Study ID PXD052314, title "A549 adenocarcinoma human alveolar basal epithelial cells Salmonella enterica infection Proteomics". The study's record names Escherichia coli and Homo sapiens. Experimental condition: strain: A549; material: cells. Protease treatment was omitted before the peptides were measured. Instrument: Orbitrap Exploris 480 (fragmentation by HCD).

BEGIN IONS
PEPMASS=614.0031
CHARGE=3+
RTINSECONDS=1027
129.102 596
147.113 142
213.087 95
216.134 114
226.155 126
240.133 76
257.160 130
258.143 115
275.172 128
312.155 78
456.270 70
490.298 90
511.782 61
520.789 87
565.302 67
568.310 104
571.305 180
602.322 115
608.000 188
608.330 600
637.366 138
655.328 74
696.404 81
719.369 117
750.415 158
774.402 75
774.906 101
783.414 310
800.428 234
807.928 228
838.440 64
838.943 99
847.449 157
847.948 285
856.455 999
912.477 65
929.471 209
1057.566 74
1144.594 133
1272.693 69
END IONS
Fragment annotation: y1 (147.113), y2 (275.172), y4 (490.298), y5 (637.366), y6 (800.428), y7 (929.471), y8 (1057.566), y9 (1144.594), y10 (1272.693), y12²⁺ (750.415), y13²⁺ (807.928), y14²⁺ (856.455), y14³⁺ (571.305), b2 (226.155), b5 (568.310), b6 (696.404), b8²⁺ (456.270), b9²⁺ (520.789), b10²⁺ (602.322), b12²⁺ (719.369), b13²⁺ (783.414), b14²⁺ (847.449), y1-H2O (129.102), y2-H2O (257.160), y2-NH3 (258.143), y14-NH3²⁺ (847.948), b9-H2O²⁺ (511.782), b13-NH3²⁺ (774.906), b14-H2O²⁺ (838.440), b14-NH3²⁺ (838.943), precursor-H2O³⁺ (608.000), precursor-NH3³⁺ (608.330), int PD (213.087), int KS (216.134), int PDV (312.155)
Assignment: KPDVQKSKEYFSKQK
Conf.: high
Modified residues: none
Formula: C83H134N22O25
Monoisotopic mass: 1838.9890 Da
Precursor mass error: -0.9 ppm
Intensity explained: 95%
Bonds covered: 13 of 14
Taxon: Homo sapiens
Measured neutral mass: 1838.987 Da